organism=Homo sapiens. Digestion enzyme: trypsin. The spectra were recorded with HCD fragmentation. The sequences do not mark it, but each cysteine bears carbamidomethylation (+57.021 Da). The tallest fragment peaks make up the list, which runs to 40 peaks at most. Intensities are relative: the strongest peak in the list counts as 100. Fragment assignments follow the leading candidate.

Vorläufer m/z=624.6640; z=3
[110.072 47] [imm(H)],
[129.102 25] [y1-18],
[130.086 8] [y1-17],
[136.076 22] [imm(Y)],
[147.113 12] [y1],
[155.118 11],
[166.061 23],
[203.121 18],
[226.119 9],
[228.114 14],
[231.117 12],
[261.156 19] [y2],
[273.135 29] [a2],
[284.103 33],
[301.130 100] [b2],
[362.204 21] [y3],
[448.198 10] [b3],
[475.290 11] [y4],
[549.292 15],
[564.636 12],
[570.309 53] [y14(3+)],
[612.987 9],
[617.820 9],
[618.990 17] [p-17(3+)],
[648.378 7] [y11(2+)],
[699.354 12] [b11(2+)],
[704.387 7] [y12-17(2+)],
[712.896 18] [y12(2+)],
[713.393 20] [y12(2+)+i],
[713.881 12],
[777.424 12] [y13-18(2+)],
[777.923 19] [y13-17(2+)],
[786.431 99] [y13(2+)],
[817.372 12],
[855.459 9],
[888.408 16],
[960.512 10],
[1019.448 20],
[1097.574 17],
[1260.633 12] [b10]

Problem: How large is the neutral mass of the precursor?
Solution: M = (m/z − 1.00728) × 3 = 1870.970 Da.

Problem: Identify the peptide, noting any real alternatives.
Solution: {"YHFEVVRDTLHLTNK": "almost certain"}